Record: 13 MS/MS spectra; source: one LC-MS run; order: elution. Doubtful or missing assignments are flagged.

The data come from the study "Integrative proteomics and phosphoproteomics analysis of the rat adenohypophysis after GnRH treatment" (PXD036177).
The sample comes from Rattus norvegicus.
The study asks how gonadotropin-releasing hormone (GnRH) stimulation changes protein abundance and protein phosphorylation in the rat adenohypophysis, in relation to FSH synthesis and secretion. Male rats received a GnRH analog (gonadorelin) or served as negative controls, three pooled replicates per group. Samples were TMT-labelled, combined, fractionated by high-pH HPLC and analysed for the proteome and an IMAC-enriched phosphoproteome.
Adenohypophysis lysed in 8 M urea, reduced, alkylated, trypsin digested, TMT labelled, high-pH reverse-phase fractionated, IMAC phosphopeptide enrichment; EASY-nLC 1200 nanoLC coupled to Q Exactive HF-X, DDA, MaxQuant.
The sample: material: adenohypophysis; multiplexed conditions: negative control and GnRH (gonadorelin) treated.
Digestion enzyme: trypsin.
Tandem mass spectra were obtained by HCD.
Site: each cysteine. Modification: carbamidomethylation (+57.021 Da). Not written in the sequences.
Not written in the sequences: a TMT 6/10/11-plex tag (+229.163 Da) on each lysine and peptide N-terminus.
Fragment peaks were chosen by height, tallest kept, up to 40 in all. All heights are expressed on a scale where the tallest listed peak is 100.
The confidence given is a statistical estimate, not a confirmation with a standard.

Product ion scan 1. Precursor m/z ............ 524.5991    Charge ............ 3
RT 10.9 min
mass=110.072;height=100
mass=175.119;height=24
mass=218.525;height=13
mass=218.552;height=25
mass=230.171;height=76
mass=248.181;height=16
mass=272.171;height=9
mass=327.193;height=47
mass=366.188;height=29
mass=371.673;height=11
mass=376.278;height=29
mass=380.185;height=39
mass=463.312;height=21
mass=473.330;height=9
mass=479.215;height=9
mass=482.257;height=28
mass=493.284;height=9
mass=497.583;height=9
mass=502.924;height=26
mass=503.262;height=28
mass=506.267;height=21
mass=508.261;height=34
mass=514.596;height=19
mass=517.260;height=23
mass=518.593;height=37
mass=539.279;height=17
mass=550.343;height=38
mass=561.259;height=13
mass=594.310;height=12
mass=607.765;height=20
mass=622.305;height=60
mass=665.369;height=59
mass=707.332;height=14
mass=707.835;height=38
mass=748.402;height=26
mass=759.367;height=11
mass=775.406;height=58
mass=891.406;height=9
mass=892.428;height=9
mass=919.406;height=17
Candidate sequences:
#1 YDNHM[Oxidation]DSSK as its M+1 isotope, high
Explained peaks: y1 +K = 376.278; y2 +S = 463.312; y3 +S = 550.343; y4 +D = 665.369; b2 +YD = 508.261; b3 +N = 622.305; b4 +H = 759.367; b4 2+ = 380.185; y5-CH4SO = 748.402; b4-NH3 2+ = 371.673; a3 = 594.310; prec-CH4SO 3+ = 502.924; imm(H) = 110.072; whole tag = 230.171; prec-CH4SO 3+ isotope = 503.262

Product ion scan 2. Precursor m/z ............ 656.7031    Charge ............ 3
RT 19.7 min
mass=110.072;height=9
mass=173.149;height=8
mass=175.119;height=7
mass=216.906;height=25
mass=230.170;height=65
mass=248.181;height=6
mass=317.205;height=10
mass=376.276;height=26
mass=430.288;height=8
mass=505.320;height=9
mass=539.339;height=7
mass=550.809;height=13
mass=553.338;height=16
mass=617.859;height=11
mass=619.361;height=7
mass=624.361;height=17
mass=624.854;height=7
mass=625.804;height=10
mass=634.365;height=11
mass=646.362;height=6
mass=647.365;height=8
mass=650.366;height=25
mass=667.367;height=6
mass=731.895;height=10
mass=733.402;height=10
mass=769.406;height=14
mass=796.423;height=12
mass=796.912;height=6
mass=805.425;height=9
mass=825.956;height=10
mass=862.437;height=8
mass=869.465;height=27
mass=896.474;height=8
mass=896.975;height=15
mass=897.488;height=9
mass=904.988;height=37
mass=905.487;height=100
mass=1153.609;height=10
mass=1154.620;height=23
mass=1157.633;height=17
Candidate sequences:
#1 SLSSEENKEEK as its M+1 isotope, very high
Explained peaks: y1 +K = 376.276; y2 +E = 505.320; y3 +E = 634.365; y5 2+ +NK = 553.338; y6 2+ +E = 617.859; y9 2+ +SSE = 769.406; y10 2+ +L = 825.956; b1 +S = 317.205; b2 +L = 430.288; b5 +SSE = 733.402; b6 +E = 862.437; b8 2+ +NK = 667.367; b9 2+ +E = 731.895; b10 2+ +E = 796.423; prec-H2O 3+ = 650.366; whole tag = 230.170

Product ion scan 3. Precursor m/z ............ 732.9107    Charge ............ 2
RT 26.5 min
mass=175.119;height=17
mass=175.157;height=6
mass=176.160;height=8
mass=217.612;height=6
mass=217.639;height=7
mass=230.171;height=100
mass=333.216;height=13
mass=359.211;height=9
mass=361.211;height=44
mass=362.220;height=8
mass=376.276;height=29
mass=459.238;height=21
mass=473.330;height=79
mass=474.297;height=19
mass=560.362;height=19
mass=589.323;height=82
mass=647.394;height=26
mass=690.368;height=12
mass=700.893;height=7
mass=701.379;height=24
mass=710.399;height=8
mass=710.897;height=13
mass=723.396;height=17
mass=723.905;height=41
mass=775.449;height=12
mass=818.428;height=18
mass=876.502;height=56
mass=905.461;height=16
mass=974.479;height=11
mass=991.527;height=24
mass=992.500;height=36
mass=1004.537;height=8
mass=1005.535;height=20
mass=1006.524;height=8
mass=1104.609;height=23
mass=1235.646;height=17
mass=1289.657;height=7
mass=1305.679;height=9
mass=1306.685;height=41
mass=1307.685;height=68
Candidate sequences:
#1 MLDTQSSPK, very high
Explained peaks: y1 +K = 376.276; y2 +P = 473.330; y3 +S = 560.362; y4 +S = 647.394; y5 +Q = 775.449; y6 +T = 876.502; y7 +D = 991.527; y8 +L = 1104.609; b1 +M = 361.211; b2 +L = 474.297; b3 +D = 589.323; b4 +T = 690.368; b5 +Q = 818.428; b6 +S = 905.461; b7 +S = 992.500; b7-H2O = 974.479; a1 = 333.216; prec-H2O 2+ = 723.905; whole tag = 230.171

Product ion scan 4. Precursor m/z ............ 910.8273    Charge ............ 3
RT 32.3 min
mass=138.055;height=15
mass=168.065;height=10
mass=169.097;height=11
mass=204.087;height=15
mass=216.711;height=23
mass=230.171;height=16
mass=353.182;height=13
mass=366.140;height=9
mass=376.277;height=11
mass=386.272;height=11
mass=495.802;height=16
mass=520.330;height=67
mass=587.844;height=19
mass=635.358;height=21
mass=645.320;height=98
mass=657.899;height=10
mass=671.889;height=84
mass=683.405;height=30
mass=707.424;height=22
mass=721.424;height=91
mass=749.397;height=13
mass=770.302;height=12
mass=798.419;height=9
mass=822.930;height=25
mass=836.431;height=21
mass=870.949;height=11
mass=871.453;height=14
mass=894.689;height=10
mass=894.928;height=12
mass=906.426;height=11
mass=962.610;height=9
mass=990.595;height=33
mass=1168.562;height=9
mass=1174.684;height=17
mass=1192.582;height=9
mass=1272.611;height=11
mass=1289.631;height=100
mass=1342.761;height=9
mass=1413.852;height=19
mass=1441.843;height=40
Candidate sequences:
#1 RPAEPPLPSPAVPGGGNASNN[Deamidated]GSK, very high
Explained peaks: y1 +K = 376.277; y3 +GS = 520.330; y4 +N[Deamidated] = 635.358; y5 +N = 749.397; y6 +S = 836.431; y11 = 1192.582; y12 +P = 1289.631; y12 2+ = 645.320; y17 2+ = 870.949; b1 +R = 386.272; b4 +PAE = 683.405; b7 +PPL = 990.595; b7 2+ = 495.802; b9 +PS = 1174.684; b9 2+ = 587.844; b11 +PA = 1342.761; b11 2+ = 671.889; b12 +V = 1441.843; b12 2+ = 721.424; y12-NH3 = 1272.611; a12 = 1413.852; int. PA = 169.097; int. PSPA = 353.182; whole tag = 230.171; y17 2+ isotope = 871.453

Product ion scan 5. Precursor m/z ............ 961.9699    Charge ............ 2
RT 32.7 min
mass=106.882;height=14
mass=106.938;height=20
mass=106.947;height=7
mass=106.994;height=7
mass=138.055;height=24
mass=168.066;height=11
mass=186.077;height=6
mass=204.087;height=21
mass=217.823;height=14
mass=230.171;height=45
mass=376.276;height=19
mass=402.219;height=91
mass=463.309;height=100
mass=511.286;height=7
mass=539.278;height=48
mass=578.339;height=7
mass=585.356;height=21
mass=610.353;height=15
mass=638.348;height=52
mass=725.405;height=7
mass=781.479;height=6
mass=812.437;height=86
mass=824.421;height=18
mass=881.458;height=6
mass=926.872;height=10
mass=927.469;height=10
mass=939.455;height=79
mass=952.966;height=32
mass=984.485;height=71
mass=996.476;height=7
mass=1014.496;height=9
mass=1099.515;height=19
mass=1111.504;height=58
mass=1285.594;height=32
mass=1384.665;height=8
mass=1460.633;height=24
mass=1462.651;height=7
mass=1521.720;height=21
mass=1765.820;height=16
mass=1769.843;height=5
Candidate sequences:
#1 GDHVWDGN[Deamidated]SFDSK, very high
Explained peaks: y1 +K = 376.276; y2 +S = 463.309; y3 +D = 578.339; y4 +F = 725.405; y5 +S = 812.437; y6 +N[Deamidated] = 927.469; y7 +G = 984.485; y8 +D = 1099.515; y9 +W = 1285.594; y10 +V = 1384.665; y11 +H = 1521.720; b2 +GD = 402.219; b3 +H = 539.278; b4 +V = 638.348; b5 +W = 824.421; b6 +D = 939.455; b7 +G = 996.476; b8 +N[Deamidated] = 1111.504; b11 +SFD = 1460.633; a3 = 511.286; a4 = 610.353; prec-H2O 2+ = 952.966; whole tag = 230.171

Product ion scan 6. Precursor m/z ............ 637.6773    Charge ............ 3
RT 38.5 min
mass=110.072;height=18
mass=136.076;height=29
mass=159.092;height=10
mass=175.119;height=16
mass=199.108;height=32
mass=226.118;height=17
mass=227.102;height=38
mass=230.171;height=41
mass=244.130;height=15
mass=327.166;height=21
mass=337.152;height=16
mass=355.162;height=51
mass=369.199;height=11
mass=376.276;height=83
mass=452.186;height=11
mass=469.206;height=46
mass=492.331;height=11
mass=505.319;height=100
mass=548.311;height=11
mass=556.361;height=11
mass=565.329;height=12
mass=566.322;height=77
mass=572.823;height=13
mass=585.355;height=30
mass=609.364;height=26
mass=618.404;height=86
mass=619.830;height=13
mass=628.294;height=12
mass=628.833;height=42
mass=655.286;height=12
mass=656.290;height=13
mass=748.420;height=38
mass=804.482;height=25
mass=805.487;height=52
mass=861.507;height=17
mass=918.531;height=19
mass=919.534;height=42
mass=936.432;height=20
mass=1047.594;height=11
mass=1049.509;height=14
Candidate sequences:
#1 NLGAYIIDSDHLGHR as its M+1 isotope, high
Explained peaks: y1 +R = 175.119; y3 +GH = 369.199; y8 = 936.432; y9 +I = 1049.509; b4 = 585.355; b5 +Y = 748.420; b6 +I = 861.507; imm(H) = 110.072; imm(Y) = 136.076; whole tag = 230.171

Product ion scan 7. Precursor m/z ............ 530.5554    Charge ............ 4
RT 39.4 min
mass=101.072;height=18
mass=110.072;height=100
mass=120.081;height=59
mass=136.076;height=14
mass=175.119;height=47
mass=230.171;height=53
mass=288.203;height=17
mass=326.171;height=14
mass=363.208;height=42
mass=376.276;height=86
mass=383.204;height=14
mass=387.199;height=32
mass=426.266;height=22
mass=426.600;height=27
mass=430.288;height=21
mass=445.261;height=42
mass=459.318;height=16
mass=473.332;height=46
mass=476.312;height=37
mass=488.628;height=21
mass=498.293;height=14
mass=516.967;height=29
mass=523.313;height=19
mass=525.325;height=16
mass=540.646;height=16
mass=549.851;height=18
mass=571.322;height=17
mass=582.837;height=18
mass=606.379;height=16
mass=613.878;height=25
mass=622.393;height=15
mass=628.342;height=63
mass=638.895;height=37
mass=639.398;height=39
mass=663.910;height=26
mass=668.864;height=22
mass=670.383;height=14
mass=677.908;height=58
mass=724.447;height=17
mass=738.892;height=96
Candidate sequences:
#1 LLFRPLEQQHGAIPDR, very high
Explained peaks: y1 +R = 175.119; y3 +PD = 387.199; y5 +AI = 571.322; y6 +G = 628.342; y7 2+ +H = 383.204; b7 2+ = 549.851; b8 2+ +Q = 613.878; b9 2+ +Q = 677.908; b11 3+ +HG = 516.967; b12 3+ +A = 540.646; int. IPD = 326.171; imm(Q) = 101.072; imm(H) = 110.072; imm(F) = 120.081; whole tag = 230.171

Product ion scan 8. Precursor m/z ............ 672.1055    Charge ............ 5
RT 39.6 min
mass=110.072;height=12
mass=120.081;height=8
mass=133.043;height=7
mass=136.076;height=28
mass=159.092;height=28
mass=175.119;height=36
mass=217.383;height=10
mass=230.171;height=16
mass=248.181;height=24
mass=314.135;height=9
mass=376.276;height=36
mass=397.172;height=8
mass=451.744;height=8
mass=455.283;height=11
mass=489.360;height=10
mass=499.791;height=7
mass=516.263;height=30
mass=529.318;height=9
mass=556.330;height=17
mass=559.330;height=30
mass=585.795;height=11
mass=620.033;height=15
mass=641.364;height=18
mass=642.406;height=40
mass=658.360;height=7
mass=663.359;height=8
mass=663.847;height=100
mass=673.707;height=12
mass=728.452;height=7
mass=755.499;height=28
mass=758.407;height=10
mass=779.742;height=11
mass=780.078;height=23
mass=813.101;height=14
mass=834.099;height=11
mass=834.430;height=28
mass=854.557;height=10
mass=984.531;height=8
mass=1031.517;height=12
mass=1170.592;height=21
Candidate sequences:
#1 PQTWGDCVTWACHHWHTQYCNNIR, very low
Explained peaks: y1 +R = 175.119; b2 +PQ = 455.283; b3 +T = 556.330; imm(H) = 110.072; imm(C(cam)) = 133.043; imm(Y) = 136.076; imm(W) = 159.092; whole tag = 230.171

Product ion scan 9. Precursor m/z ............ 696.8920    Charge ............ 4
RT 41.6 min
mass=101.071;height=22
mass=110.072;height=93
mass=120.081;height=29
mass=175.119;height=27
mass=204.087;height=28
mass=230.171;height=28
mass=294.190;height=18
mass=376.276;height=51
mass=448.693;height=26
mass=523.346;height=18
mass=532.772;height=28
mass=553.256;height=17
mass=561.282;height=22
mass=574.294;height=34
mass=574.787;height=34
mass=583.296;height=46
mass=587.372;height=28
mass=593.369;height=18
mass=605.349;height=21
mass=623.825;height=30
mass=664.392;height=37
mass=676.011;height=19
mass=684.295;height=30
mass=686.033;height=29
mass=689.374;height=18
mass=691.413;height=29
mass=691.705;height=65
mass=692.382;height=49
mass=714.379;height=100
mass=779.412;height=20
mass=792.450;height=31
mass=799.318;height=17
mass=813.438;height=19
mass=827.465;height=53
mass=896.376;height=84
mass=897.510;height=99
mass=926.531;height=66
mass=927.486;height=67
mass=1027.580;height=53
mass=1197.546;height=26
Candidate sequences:
#1 YISAQQAPSEVDLEQYKK, high
Explained peaks: y1 +K = 376.276; y7 2+ = 691.413; y11 2+ = 897.510; b4 = 664.392; b5 +Q = 792.450; imm(Q) = 101.071; whole tag = 230.171

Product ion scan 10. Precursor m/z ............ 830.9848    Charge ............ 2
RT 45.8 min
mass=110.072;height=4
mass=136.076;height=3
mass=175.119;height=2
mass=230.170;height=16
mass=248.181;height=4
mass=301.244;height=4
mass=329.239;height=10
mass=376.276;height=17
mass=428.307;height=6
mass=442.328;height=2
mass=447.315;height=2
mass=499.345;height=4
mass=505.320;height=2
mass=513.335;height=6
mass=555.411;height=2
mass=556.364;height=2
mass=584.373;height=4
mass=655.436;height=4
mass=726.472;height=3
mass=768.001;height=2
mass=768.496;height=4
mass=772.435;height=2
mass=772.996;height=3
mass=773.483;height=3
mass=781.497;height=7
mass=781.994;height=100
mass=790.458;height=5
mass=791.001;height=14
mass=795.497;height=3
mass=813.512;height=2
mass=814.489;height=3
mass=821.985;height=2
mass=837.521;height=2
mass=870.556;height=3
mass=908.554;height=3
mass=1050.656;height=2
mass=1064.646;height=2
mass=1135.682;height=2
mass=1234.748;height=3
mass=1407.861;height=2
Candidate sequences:
#1 VVAGVAS[Phospho]ALAHK, very high
Explained peaks: y1 +K = 376.276; y2 +H = 513.335; y3 +A = 584.373; y5 +AL = 768.496; b1 +V = 329.239; b2 +V = 428.307; b3 +A = 499.345; b4 +G = 556.364; b5 +V = 655.436; b6 +A = 726.472; y6-H3PO4 = 837.521; y7-H3PO4 = 908.554; y9-H3PO4 = 1064.646; y10-H3PO4 = 1135.682; y11-H3PO4 = 1234.748; b7-H3PO4 = 795.497; b10-H3PO4 = 1050.656; a1 = 301.244; prec-H3PO4 2+ = 781.994; prec-H2O 2+ = 821.985; imm(H) = 110.072; whole tag = 230.170

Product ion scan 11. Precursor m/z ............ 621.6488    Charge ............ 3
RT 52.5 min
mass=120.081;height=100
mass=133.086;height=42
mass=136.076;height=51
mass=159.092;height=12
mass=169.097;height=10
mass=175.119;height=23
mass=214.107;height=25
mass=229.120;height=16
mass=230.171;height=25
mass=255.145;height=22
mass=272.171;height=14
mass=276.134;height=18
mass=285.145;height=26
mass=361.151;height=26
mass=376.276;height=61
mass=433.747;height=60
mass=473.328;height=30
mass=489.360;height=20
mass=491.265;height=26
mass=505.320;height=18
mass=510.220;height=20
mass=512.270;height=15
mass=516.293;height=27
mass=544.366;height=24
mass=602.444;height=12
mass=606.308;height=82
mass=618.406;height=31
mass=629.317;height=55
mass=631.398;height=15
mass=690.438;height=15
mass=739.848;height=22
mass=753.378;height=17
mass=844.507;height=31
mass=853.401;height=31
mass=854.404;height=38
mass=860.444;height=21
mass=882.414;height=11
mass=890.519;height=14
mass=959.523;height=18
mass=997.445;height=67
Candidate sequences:
#1 NFDFEDVFVNIPR, carrying a sodium ion in place of a proton (+21.982 Da) at an undetermined site, high
Explained peaks: y1 +R = 175.119; y2 +P = 272.171; y7 = 844.507; y8 2+ +D[Cation:Na] = 491.265; y10 2+ +FE = 629.317; b3 +NFD = 606.308; b4 +F = 753.378; b5 +E = 882.414; y2-NH3 = 255.145; imm(F) = 120.081; whole tag = 230.171

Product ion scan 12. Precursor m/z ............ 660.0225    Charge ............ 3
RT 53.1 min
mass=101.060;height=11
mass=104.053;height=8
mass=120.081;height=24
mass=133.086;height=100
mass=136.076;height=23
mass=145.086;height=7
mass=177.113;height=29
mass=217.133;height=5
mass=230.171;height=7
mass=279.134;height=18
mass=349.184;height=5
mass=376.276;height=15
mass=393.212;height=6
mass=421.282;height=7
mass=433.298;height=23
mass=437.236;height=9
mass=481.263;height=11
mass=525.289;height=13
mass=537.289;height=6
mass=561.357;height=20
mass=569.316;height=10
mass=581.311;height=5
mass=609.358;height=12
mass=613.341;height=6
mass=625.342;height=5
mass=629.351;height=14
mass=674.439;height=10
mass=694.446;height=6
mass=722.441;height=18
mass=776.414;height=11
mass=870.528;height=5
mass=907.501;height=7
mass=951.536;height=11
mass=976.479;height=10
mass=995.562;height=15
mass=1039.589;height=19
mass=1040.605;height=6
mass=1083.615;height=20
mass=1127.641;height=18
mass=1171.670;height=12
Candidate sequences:
#1 N[Deamidated]NVAFMSYFLQGK, low
#2 NN[Deamidated]VAFMSYFLQGK, very low
Explained peaks for the leading candidate: y1 +K = 376.276; y2 +G = 433.298; y3 +Q = 561.357; y4 +L = 674.439; b4 = 629.351; b5 +F = 776.414; b7-H2O = 976.479; imm(M) = 104.053; imm(F) = 120.081; imm(Y) = 136.076; whole tag = 230.171

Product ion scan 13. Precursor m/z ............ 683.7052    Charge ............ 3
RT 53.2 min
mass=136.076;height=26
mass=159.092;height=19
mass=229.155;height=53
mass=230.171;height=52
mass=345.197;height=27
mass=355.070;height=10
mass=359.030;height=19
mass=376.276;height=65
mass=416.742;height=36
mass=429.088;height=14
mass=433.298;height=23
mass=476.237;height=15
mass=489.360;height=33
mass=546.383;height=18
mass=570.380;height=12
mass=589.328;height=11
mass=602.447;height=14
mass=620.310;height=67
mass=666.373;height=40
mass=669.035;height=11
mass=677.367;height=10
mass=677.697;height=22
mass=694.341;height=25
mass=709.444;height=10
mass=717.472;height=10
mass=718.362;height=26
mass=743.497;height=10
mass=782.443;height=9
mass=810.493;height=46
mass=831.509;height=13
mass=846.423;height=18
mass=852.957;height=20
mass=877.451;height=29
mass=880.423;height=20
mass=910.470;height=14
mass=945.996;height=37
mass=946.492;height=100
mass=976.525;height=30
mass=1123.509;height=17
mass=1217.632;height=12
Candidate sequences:
#1 DMLEASILDTYLGK plus a sodium ion in place of a proton (+21.982 Da), site not determined, high
Explained peaks: y1 +K = 376.276; y2 +G = 433.298; y3 +L = 546.383; y4 +Y = 709.444; y5 +T = 810.493; y10 2+ = 666.373; y13 2+ +MLE = 852.957; b1 +D = 345.197; b2 +M = 476.237; b4 +LE = 718.362; prec-H2O 3+ = 677.697; imm(Y) = 136.076; whole tag = 230.171